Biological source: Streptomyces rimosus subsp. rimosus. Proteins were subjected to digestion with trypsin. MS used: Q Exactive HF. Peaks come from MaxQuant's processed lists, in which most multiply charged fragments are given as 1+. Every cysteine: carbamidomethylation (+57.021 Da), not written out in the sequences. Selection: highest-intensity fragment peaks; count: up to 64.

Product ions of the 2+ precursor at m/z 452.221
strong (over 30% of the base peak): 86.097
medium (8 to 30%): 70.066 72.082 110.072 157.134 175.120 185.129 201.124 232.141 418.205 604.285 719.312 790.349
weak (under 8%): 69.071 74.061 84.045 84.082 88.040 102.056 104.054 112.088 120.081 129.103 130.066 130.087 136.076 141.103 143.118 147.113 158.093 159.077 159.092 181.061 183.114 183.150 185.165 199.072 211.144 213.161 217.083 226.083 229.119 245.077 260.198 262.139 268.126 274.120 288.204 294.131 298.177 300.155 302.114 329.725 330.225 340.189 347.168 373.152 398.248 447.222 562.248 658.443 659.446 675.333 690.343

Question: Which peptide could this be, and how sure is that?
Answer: {"IADWADGR": "firm"}

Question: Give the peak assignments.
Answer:
| m/z | ion |
|---|---|
| 86.097 | L/I immonium |
| 88.040 | D immonium |
| 112.088 | R-NH3 immonium |
| 157.134 | a(2) |
| 158.093 | y(1)-NH3 |
| 159.092 | W immonium |
| 175.120 | y(1) |
| 185.129 | b(2) |
| 232.141 | y(2) |
| 274.120 | internal-DW-CO |
| 294.131 | y(5)-NH3 2+ |
| 300.155 | b(3) |
| 302.114 | internal-DW |
| 347.168 | y(3) |
| 373.152 | internal-ADW |
| 418.205 | y(4) |
| 604.285 | y(5) |
| 719.312 | y(6) |
| 790.349 | y(7) |

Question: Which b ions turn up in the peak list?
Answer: b2 and b3.

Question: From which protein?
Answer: Cytochrome bc1 complex cytochrome b subunit (petB2, A0ABY3ZA91), residues 21 to 28.